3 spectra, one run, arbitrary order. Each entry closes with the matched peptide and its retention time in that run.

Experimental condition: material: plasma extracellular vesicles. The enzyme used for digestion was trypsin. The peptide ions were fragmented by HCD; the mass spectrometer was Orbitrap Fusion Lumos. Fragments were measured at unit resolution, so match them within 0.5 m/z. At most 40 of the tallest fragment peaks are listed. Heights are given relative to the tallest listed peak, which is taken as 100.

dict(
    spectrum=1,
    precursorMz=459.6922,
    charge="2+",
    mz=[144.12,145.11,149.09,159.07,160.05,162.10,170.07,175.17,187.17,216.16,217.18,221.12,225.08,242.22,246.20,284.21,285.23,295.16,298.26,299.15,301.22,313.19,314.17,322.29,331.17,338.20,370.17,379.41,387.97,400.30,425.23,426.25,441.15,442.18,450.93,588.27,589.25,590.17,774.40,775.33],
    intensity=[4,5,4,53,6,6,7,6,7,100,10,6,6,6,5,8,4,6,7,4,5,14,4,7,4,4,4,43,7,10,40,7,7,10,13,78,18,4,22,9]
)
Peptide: GSWYSM(diox)R
Assignment confidence: 0.90
Next best: none
Identified fragments:
145.11	b2
159.07	imm. W
175.17	y1
313.19	b3-H2O
331.17	b3
338.20	y2
425.23	y3
426.25	y3 iso1
450.93	parent-H2O(2+)
588.27	y4
589.25	y4 iso1
774.40	y5
775.33	y5 iso1
RT: 35.5 min

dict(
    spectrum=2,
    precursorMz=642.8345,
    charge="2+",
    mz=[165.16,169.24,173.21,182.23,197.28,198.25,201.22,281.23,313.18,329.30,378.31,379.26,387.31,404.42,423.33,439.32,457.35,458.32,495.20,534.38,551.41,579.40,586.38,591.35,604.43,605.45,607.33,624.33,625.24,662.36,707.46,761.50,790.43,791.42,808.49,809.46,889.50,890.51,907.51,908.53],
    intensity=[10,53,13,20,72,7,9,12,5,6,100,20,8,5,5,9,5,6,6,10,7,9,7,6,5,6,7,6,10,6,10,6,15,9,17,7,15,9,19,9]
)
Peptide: TVQGAFFGVPVY
Assignment confidence: 0.99
Next best: none
Identified fragments:
165.16	y1-NH3
173.21	a2
182.23	y1
201.22	b2
281.23	y2
329.30	b3
378.31	y3
379.26	y3 iso1
439.32	b5-H2O
457.35	b5
534.38	y5
586.38	b6-H2O
604.43	b6
790.43	b8-H2O
808.49	b8
809.46	b8 iso1
889.50	b9-H2O
907.51	b9
908.53	b9 iso1
RT: 96.6 min

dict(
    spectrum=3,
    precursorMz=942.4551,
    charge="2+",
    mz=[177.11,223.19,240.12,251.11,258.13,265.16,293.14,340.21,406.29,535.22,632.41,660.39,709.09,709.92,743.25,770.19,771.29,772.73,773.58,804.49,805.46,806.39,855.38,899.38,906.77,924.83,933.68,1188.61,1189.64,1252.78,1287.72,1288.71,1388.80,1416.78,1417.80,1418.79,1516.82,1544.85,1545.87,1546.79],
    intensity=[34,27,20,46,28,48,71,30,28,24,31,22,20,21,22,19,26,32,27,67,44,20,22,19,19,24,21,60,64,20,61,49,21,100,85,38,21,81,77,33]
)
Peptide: YELELRPTGEVEQYSA
Assignment confidence: 0.99
Next best: none
Identified fragments:
177.11	y2
265.16	a2
293.14	b2
340.21	y3
406.29	b3
535.22	b4
709.09	b12(2+)
804.49	b6
805.46	b6 iso1
933.68	parent-H2O(2+)
1188.61	b10
1287.72	b11
1288.71	b11 iso1
1388.80	a12
1416.78	b12
1417.80	b12 iso1
1516.82	a13
1544.85	b13
1545.87	b13 iso1
RT: 77.7 min